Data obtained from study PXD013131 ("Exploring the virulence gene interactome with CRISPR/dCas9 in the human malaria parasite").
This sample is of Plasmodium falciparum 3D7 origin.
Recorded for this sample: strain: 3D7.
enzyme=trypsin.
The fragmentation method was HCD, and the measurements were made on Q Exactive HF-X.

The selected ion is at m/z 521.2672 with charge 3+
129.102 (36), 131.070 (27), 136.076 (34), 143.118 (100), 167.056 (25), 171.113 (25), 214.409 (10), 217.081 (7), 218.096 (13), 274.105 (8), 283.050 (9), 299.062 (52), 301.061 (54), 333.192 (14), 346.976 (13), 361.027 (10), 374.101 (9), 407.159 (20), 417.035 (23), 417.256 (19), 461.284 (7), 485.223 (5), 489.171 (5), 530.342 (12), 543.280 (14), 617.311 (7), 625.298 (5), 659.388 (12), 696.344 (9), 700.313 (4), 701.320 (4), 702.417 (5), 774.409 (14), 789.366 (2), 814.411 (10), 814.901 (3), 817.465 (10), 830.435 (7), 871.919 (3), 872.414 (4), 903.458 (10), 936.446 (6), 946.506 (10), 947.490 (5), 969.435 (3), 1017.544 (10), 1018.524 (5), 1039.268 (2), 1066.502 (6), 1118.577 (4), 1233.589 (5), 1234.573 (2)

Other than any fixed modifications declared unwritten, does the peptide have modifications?
Negative.

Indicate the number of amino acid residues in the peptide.
The peptide has 14 residues.

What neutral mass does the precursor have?
By the relation M = (m/z − 1.00728) × 3, M is 1560.780 Da.

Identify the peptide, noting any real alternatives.
#1 GLSADTAEDQLKWK - high

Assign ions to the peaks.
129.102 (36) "y1-H2O", 131.070 (27) "unknown", 136.076 (34) "unknown", 143.118 (100) "a2", 167.056 (25) "unknown", 171.113 (25) "b2", 214.409 (10) "unknown", 217.081 (7) "unknown", 218.096 (13) "unknown", 274.105 (8) "int(SAD)", 283.050 (9) "unknown", 299.062 (52) "unknown", 301.061 (54) "unknown", 333.192 (14) "y2", 346.976 (13) "unknown", 361.027 (10) "unknown", 374.101 (9) "unknown", 407.159 (20) "unknown", 417.035 (23) "unknown", 417.256 (19) "unknown", 461.284 (7) "y3", 485.223 (5) "unknown", 489.171 (5) "unknown", 530.342 (12) "unknown", 543.280 (14) "unknown", 617.311 (7) "y10++", 625.298 (5) "unknown", 659.388 (12) "unknown", 696.344 (9) "y12++", 700.313 (4) "unknown", 701.320 (4) "unknown", 702.417 (5) "y5", 774.409 (14) "unknown", 789.366 (2) "unknown", 814.411 (10) "unknown", 814.901 (3) "unknown", 817.465 (10) "y6", 830.435 (7) "unknown", 871.919 (3) "unknown", 872.414 (4) "unknown", 903.458 (10) "unknown", 936.446 (6) "unknown", 946.506 (10) "y7", 947.490 (5) "unknown", 969.435 (3) "unknown", 1017.544 (10) "y8", 1018.524 (5) "unknown", 1039.268 (2) "unknown", 1066.502 (6) "unknown", 1118.577 (4) "y9", 1233.589 (5) "y10", 1234.573 (2) "unknown"

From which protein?
Peroxiredoxin (PF3D7_1027300, Q8IJD0), residues 79 to 92.

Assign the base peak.
The annotation at m/z 143.118 is a2, which stands for the first 2 residues (GL), charge 1+, minus CO.

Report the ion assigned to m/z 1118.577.
The ion at m/z 1118.577 is y9, corresponding to the last 9 residues (TAEDQLKWK), charge 1+.